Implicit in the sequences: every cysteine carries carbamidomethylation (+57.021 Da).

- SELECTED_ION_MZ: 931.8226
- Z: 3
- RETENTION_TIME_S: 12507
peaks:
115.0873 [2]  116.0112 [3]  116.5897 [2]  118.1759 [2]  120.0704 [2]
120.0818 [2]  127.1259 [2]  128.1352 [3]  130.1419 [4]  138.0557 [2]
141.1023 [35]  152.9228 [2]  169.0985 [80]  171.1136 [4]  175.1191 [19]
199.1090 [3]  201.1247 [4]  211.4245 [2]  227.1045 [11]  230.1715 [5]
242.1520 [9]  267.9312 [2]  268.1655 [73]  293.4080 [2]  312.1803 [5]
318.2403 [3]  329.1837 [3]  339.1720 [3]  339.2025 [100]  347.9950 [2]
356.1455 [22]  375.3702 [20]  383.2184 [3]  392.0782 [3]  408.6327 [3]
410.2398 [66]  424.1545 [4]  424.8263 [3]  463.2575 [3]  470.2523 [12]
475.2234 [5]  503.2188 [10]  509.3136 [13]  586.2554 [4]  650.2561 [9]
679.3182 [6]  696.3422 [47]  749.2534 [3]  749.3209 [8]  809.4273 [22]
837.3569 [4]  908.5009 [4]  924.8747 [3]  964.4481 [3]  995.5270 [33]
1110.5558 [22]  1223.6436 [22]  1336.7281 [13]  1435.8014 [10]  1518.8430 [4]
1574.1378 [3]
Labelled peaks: 120.0818 -> Imm-F, 175.1191 -> y(1), 242.1520 -> internal-AVA, 312.1803 -> y(2), 356.1455 -> internal-PEE, 383.2184 -> y(3), 470.2523 -> y(4), 503.2188 -> internal-PEEF, 679.3182 -> y(6)-NH3, 696.3422 -> y(6), 809.4273 -> y(7), 908.5009 -> y(8), 995.5270 -> y(9), 1110.5558 -> y(10), 1223.6436 -> y(11), 1336.7281 -> y(12), 1435.8014 -> y(13)
Candidates, best first:
1) [Acetyl]-AAVAAVLSPEEFMVLLDSVLPESAHR | very likely
Species: Homo sapiens
Measured neutral mass: 2792.446 Da

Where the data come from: Sample origin: Homo sapiens. Recorded for this sample: material: induced sputum supernatant. The enzyme used for digestion was trypsin. Frag. method: HCD.